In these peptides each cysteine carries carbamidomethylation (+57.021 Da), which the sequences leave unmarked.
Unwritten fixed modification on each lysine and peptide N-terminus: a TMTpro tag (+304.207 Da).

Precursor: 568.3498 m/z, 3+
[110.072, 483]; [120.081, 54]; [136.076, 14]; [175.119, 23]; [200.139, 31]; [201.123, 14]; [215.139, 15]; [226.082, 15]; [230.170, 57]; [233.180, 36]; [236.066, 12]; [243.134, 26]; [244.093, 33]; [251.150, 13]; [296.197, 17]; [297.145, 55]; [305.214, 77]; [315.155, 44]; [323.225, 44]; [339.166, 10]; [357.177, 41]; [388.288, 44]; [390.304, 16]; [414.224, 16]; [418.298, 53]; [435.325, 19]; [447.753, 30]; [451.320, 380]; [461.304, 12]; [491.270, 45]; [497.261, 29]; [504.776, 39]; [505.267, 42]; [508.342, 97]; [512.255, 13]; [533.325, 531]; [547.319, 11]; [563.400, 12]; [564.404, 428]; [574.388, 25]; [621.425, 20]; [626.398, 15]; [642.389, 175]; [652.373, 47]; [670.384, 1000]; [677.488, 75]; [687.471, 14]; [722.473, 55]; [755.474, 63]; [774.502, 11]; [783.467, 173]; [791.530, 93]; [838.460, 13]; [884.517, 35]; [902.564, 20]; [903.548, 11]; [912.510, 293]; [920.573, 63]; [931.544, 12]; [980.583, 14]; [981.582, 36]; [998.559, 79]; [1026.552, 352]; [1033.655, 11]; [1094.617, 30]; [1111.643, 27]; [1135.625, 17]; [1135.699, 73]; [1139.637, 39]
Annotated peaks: imm. H 110.07; internal LE-CO 215.14; internal EN-H2O 226.08; internal LE 243.13; internal EN 244.09; internal HL 251.15; whole tag 305.21; internal LEN-H2O 339.17; internal LEN 357.18; a1 390.30; b1 418.30; b5-H2O++ 447.75; y1 451.32; b6-H2O++ 504.78; b6-NH3++ 505.27; b2 533.33; y2 564.40; a3 642.39; b3-H2O 652.37; b3 670.38; y3 677.49; a4 755.47; y4-NH3 774.50; b4 783.47; y4 791.53; a5 884.52; y5-H2O 902.56; y5-NH3 903.55; b5 912.51; y5 920.57; a6 998.56; b6 1026.55; y6 1033.66; a7 1111.64; b7 1139.64
Candidate sequences:
1) LDHLENILK | 0.99
Mods: only the fixed ones; Theoretical neutral mass: 1702.0275 Da; Precursor mass error: +0.1 ppm; Backbone bonds with an ion: 8 of 8; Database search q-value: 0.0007; Source protein: Cytosolic phospholipase A2 gamma-like (LOC103052333, A0A9F5JB78); Protein's organism: Python bivittatus; Precursor neutral mass: 1702.028 Da; Residues the ladder does not order: none

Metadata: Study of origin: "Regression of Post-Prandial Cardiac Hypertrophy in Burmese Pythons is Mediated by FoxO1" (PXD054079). The sample was obtained from Python bivittatus. Sample conditions: material: heart ventricle tissue; mixed: pooled feeding timepoints (TMT multiplex). Digestion protease: trypsin. Acquisition was done on Q Exactive HF-X. Multiply charged fragments may be listed at their singly charged m/z, since the data were charge-deconvoluted.